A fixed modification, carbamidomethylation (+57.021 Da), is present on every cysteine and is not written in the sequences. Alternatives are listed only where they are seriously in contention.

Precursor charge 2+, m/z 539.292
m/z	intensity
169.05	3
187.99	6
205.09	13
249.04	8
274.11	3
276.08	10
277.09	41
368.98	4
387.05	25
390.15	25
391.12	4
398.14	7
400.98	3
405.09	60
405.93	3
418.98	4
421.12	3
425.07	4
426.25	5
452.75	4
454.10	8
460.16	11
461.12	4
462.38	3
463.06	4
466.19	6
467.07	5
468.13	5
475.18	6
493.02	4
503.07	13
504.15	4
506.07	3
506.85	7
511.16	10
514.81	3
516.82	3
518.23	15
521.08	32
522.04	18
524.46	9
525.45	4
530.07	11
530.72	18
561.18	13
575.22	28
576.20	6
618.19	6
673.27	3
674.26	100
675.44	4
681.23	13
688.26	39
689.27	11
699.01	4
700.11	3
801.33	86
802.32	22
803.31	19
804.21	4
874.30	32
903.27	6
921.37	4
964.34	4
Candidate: LM(+31.99)IIDWVR [0.85]
PTMs: dioxidation on M2
Elemental formula: C49H80N12O13S
Matched intensity: 40%
Backbone bonds with an ion: 7 of 7
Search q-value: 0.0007
Taxon: Escherichia coli
Fragment annotation: 249.04 a2 | 274.11 y2 | 277.09 b2 | 390.15 b3 | 391.12 b3 13C | 460.16 y3 | 461.12 y3 13C | 475.18 a4 | 503.07 b4 | 504.15 b4 13C | 530.07 prec-18^2+ | 575.22 y4 | 576.20 y4 13C | 618.19 b5 | 688.26 y5 | 689.27 y5 13C | 801.33 y6 | 802.32 y6 13C | 903.27 b7 | 964.34 y7

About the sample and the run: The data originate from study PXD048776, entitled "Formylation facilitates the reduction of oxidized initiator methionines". Biological source: Escherichia coli. Protease for the digest: trypsin. The technique used to fragment the peptides was CID. Fragments were measured at unit resolution, so match them within 0.5 m/z.